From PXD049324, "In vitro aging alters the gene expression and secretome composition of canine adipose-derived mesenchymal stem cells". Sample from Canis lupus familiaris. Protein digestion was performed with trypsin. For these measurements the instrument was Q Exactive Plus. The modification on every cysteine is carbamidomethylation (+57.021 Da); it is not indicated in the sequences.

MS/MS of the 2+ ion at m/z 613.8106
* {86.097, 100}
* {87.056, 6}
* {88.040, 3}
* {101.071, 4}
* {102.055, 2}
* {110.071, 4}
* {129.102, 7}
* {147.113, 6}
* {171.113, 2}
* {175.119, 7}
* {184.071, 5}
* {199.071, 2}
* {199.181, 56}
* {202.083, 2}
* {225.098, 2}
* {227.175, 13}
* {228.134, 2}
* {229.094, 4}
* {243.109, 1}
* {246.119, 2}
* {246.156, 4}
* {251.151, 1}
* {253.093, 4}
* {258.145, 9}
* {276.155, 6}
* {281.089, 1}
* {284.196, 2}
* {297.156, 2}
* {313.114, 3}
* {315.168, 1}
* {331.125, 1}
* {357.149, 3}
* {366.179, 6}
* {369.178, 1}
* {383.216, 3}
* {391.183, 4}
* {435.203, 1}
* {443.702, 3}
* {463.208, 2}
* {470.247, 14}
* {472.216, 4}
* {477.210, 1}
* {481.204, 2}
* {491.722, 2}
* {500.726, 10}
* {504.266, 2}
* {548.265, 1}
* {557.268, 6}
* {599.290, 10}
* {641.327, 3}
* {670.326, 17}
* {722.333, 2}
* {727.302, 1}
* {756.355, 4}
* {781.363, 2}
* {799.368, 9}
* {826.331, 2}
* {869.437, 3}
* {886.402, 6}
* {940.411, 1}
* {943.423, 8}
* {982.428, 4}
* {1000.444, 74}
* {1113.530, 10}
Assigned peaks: y1 = 175.119 | y2 = 246.156 | y3 = 383.216 | y4 = 470.247 | y5 = 599.290 | y6 = 670.326 | y7 = 799.368 | y8 = 886.402 | y8^2 = 443.702 | y9 = 943.423 | y9^2 = 472.216 | y10 = 1000.444 | y10^2 = 500.726 | y11 = 1113.530 | y11^2 = 557.268 | b2 = 227.175 | b3 = 284.196 | y7-18 = 781.363 | y7-18^2 = 391.183 | y9-18^2 = 463.208 | y10-18 = 982.428 | y10-18^2 = 491.722 | y11-18^2 = 548.265 | a2 = 199.181 | int LG = 171.113 | int GGS-18 = 184.071 | int GGS = 202.083 | int SH = 225.098 | int LGG = 228.134 | int LGGS = 315.168 | int GGSE = 331.125 | imm(L/I) = 86.097 | imm(E) = 102.055 | imm(H) = 110.071
Proposed sequence: ILGGSEAESHAR (prob. 99%)
PTMs: none
Chemical formula: C50H83N17O19
Monoisotopic mass: 1225.6051 Da
Mass error: +1.2 ppm
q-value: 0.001
Measured neutral mass: 1225.607 Da
Stretches of unproven order: none